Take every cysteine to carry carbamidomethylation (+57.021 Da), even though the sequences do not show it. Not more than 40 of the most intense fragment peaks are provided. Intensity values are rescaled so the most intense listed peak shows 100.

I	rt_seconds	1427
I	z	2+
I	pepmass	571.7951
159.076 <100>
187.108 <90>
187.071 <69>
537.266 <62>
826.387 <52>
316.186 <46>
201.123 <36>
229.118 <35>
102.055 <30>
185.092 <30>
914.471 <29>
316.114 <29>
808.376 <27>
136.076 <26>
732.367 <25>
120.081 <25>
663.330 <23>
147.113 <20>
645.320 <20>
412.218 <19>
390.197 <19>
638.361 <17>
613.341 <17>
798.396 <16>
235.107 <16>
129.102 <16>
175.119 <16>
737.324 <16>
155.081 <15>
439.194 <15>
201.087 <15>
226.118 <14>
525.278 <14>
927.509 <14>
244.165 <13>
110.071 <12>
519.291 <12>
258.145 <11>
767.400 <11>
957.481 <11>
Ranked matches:
1) VEFEIGHSPK [secure]
Modifications: none
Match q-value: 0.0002
Source protein: Probable cold shock protein A (cspA, P9WP75)
Taxon: Mycobacterium tuberculosis
Stretches of unproven order: V1-E2, G6-S8
Interpreted peaks: 147.113 [y1] | 244.165 [y2] | 525.278 [y5] | 638.361 [y6] | 767.400 [y7] | 914.471 [y8] | 229.118 [b2] | 129.102 [y1-H2O] | 201.123 [a2] | 102.055 [immonium E] | 110.071 [immonium H] | 120.081 [immonium F]
Probable co-eluting peptide: THEAPPVPGAPA, 2+, precursor 572.29. Ions: 187.108 [y2] | 258.145 [y3] | 412.218 [y5] | 439.194 [b4] | 732.367 [b7] | 957.481 [b10]

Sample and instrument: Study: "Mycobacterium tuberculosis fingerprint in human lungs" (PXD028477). Organisms in this study: Homo sapiens and Mycobacterium tuberculosis H37Rv. Experimental condition: material: exhaled breath condensate; extract: total protein, trypsin digest. Proteins were subjected to digestion with trypsin. Acquisition was done on Q Exactive HF-X.